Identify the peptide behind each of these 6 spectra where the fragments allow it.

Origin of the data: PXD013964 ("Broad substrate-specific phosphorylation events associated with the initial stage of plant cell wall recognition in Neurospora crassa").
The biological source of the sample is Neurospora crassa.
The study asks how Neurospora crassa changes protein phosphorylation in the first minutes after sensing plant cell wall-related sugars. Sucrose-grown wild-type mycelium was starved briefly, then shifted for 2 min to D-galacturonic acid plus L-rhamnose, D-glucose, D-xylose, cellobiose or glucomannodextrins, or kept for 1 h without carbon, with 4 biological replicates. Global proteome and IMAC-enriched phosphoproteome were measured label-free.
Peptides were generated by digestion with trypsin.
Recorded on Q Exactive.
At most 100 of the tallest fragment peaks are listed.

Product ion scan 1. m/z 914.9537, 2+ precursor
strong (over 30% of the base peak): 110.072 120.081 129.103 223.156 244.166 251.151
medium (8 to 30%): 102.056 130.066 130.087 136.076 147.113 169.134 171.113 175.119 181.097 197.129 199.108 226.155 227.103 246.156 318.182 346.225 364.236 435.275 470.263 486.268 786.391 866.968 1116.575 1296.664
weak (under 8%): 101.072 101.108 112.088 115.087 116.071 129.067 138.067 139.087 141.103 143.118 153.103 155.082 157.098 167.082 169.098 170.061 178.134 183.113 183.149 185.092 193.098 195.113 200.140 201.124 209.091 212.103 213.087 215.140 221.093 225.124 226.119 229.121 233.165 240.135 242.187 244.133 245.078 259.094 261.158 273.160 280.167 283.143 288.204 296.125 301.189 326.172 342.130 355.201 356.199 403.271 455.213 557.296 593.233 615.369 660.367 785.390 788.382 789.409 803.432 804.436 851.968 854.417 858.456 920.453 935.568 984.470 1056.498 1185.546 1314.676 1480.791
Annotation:
y1+: 175.119
y2+: 246.156
y6+: 660.367
y7+: 789.409
y8+: 920.453
y10+: 1116.575
b2+: 251.151
b3+: 364.236
b4+: 435.275
y12-H3PO4+: 1296.664
y14-H3PO4+: 1480.791
b3-H2O+: 346.225
b6-H3PO4+: 615.369
a2+: 223.156
immonium E: 102.056
immonium H: 110.072
immonium R-NH3: 112.088
Proposed peptides: {"HLIAPT[Phospho]PVMEVLSDAR": "99%"}
Calculated monoisotopic mass: 1827.8954 Da
Error: -1.4 ppm
Protein's organism: Neurospora crassa
Order taken from the database: H1-L2, P5-T6, P7-V8, V11-D14

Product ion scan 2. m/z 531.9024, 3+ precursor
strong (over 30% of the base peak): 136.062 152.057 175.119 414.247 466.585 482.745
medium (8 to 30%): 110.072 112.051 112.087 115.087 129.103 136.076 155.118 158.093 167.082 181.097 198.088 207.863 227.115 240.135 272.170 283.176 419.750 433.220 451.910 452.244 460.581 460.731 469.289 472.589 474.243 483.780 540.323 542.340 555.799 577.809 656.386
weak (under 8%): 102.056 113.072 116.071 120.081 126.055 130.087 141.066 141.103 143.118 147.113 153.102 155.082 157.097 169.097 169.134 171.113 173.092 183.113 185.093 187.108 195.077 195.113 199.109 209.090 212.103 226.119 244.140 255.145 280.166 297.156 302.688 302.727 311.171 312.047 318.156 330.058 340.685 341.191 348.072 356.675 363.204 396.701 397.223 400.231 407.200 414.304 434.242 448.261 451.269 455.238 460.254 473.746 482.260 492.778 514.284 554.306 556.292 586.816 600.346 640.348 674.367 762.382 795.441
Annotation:
y1+: 175.119
y3+: 451.269
b2+: 244.140
b3+: 341.191
b4+: 455.238
y1-NH3+: 158.093
y3-NH3+: 434.242
y5-H3PO4++: 311.171
b2-NH3+: 227.115
b6-H3PO4++: 340.685
immonium R-NH3: 112.087
immonium Y: 136.076
Proposed peptides: {"SRPNS[Phospho]RPTS[Phospho]IYR": "70%", "SRPNS[Phospho]RPT[Phospho]SIYR": "15%"}
Same sequence; the site is what is uncertain.
Protein's organism: Neurospora crassa

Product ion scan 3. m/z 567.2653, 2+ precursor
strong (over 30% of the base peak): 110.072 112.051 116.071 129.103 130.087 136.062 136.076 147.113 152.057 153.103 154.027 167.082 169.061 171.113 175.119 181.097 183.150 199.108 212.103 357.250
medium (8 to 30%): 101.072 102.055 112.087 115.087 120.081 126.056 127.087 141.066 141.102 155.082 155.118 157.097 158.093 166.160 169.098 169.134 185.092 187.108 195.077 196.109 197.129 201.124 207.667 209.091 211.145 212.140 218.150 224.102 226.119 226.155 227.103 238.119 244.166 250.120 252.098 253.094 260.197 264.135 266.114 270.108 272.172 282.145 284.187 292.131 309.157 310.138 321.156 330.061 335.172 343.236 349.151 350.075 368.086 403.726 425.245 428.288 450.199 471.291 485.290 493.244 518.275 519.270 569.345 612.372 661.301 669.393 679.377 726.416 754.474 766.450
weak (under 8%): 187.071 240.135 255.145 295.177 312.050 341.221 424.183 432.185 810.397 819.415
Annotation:
y1+: 147.113
y2+: 260.197
y3+: 357.250
y4+: 471.291
y6+: 669.393
y7+: 766.450
b2+: 187.071
b3+: 368.086
y1-H2O+: 129.103
y1-NH3+: 130.087
y8-H3PO4++: 425.245
b2-H2O+: 169.061
b3-H3PO4+: 270.108
b3-H2O+: 350.075
a1+: 102.055
precursor-H3PO4++: 518.275
PNP internal: 309.157
Proposed peptides: {"EGT[Phospho]PTPNPLK": "99%"}
Calculated monoisotopic mass: 1132.5166 Da
Error: -0.4 ppm
Protein's organism: Neurospora crassa
Order taken from the database: E1-G2, T5-P6

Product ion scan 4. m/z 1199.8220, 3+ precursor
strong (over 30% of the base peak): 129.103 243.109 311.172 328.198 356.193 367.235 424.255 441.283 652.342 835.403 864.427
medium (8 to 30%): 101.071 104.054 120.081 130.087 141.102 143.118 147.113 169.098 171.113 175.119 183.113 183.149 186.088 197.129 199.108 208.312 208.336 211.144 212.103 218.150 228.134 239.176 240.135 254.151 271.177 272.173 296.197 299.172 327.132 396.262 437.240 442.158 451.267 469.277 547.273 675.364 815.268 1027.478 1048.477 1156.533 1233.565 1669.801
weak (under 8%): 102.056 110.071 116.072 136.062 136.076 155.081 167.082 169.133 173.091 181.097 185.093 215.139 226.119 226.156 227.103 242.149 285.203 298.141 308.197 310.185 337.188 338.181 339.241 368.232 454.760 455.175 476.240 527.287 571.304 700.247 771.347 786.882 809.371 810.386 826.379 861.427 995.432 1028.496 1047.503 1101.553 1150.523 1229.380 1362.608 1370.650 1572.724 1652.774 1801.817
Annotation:
y1+: 175.119
y6+: 652.342
y8+: 864.427
y9+: 1027.478
y10+: 1156.533
y12+: 1370.650
b2+: 285.203
immonium E: 102.056
immonium Y: 136.076
Proposed peptides: {"RKPTS[Phospho]ADSEDEDEDDDDGGLTIEYPDGPPPER": "25%", "RKPTSADS[Phospho]EDEDEDDDDGGLTIEYPDGPPPER": "15%", "RKPT[Phospho]SADSEDEDEDDDDGGLTIEYPDGPPPER": "15%"}
Same sequence; the site is what is uncertain.

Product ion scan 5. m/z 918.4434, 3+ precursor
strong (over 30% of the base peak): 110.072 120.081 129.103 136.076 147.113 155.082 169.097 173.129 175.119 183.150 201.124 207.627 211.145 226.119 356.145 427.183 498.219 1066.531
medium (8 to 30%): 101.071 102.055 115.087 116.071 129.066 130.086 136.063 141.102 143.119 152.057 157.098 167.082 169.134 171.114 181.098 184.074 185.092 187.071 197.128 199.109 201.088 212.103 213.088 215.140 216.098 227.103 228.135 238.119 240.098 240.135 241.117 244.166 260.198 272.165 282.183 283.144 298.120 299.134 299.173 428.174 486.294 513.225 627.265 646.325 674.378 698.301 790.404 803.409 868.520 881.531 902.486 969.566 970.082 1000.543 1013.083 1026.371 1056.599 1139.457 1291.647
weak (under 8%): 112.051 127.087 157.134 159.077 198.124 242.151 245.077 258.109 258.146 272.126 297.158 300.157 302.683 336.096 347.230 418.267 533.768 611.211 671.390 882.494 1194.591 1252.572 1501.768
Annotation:
y1+: 175.119
y9+: 1066.531
y9++: 533.768
y11+: 1194.591
y12+: 1291.647
y12++: 646.325
y14+: 1501.768
b9+: 1026.371
b10+: 1139.457
b4-H3PO4+: 513.225
immonium Y: 136.076
Proposed peptides: {"[Acetyl]-MNRS[Phospho]PSSSGLLPLPGAPSSSWALYR": "70%", "[Acetyl]-MNRSPS[Phospho]SSGLLPLPGAPSSSWALYR": "5%", "[Acetyl]-MNRSPSS[Phospho]SGLLPLPGAPSSSWALYR": "5%"}
Same sequence; the site is what is uncertain.
Protein's organism: Neurospora crassa

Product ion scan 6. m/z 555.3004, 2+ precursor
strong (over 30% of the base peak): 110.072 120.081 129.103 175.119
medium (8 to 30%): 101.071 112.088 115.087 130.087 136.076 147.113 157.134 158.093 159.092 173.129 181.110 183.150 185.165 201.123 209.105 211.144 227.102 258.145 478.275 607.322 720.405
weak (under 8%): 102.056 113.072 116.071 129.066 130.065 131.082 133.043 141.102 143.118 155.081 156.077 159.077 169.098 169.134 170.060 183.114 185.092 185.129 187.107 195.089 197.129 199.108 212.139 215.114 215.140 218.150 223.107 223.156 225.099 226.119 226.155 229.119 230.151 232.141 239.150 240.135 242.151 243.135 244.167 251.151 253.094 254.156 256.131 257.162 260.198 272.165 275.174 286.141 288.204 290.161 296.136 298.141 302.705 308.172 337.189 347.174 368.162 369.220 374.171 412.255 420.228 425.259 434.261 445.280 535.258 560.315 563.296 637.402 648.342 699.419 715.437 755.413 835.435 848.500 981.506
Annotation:
y1+: 147.113
y2+: 275.174
y4+: 445.280
y6+: 755.413
y8+: 981.506
b2+: 226.155
b7+: 835.435
y1-H2O+: 129.103
y1-NH3+: 130.087
y2-H2O+: 257.162
y2-NH3+: 258.145
b3-H2O+: 337.189
immonium Q: 101.071
immonium E: 102.056
immonium F: 120.081
immonium Y: 136.076
Proposed peptides: {"KPEFYGIQK": "99%"}
Calculated monoisotopic mass: 1108.5917 Da
Error: -4.9 ppm
Protein's organism: Neurospora crassa
Order taken from the database: F4-Y5, G6-I7